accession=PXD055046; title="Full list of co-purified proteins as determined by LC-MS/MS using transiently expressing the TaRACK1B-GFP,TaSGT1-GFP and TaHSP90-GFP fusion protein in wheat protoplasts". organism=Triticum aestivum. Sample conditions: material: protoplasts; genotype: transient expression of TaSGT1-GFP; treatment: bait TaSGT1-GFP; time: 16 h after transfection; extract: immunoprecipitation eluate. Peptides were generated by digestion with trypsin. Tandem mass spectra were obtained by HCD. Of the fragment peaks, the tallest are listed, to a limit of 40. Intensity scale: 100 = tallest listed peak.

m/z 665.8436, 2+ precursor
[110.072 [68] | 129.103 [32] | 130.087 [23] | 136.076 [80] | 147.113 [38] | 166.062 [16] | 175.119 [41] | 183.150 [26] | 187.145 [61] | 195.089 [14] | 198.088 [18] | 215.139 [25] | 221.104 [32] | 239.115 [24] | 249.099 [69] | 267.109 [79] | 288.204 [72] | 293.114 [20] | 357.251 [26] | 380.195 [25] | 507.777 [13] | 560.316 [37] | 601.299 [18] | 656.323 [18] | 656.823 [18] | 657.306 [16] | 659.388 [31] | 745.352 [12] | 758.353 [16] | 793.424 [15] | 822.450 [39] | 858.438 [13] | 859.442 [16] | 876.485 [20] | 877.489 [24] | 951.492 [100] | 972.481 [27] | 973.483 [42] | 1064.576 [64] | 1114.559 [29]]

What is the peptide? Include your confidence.
EHLGTLYNDIR
Chance of being right: 99%

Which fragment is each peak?
175.119 y1, 288.204 y2, 793.424 y6, 951.492 y8, 1064.576 y9, 267.109 b2, 380.195 b3, 249.099 b2-H2O, 239.115 a2, 110.072 imm. H, 136.076 imm. Y
Likely also present: TLTHYELNPIK, 2+, precursor 664.86. Ions: 147.113 y1, 215.139 b2, 357.251 y3, 745.352 b6, 858.438 b7, 876.485 y7, 972.481 b8